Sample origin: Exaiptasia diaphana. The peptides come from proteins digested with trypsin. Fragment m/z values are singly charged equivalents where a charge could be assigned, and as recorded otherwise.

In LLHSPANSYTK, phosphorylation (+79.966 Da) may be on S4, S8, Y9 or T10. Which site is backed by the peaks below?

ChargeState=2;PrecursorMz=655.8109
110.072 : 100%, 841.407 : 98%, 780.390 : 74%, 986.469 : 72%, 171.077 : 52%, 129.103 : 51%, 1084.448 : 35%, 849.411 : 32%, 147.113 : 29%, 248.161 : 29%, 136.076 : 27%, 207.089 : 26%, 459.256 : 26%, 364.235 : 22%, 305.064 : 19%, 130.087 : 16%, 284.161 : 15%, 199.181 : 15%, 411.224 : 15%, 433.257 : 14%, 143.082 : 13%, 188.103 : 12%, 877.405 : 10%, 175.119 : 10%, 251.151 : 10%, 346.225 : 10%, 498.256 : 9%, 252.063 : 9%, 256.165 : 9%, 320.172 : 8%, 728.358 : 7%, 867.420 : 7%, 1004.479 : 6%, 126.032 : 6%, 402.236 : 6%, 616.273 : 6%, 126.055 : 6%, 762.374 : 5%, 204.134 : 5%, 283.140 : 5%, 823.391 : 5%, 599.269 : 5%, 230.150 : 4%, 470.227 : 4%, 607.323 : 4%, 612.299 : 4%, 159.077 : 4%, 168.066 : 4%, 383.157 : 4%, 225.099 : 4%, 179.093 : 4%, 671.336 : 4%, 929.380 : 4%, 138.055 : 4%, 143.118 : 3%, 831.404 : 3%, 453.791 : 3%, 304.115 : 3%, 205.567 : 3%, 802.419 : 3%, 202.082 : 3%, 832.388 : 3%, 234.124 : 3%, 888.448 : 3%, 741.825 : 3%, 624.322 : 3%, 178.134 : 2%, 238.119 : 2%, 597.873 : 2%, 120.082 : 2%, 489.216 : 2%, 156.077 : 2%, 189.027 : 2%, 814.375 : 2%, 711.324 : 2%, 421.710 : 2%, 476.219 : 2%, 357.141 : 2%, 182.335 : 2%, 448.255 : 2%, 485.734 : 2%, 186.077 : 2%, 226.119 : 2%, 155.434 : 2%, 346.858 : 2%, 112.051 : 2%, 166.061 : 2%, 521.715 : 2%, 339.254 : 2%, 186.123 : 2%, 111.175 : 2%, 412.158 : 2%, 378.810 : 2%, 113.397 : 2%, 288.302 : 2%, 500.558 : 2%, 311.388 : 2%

The location is S4: LLHS(ph)PANSYTK. On the basis of y4 at 498.256, y5 at 612.299 and y7 at 780.390, the site that fits is S4, not S8. Localization to S4 is in line with y3 at 411.224, y4 at 498.256 and y7 at 780.390; localization to Y9 is not. For y2 at 248.161, y3 at 411.224 and y7 at 780.390, S4 gives a match and placement on T10 gives none.

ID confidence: almost certain, 99%
Peaks accounted for: 110.07 imm H | 129.10 y1-H2O | 130.09 y1-NH3 | 136.08 imm Y | 147.11 y1 | 199.18 a2 | 202.08 NS internal | 230.15 y2-H2O | 248.16 y2 | 251.15 LH internal | 283.14 PAN internal | 305.06 HS(ph) internal | 346.23 b3-H2O | 364.24 b3 | 411.22 y3 | 433.26 b4-H3PO4 | 498.26 y4 | 599.27 y10++ | 612.30 y5 | 762.37 y7-H2O | 780.39 y7 | 802.42 b8-H3PO4 | 849.41 y8-H3PO4 | 929.38 y8-H2O | 986.47 y9-H3PO4 | 1084.45 y9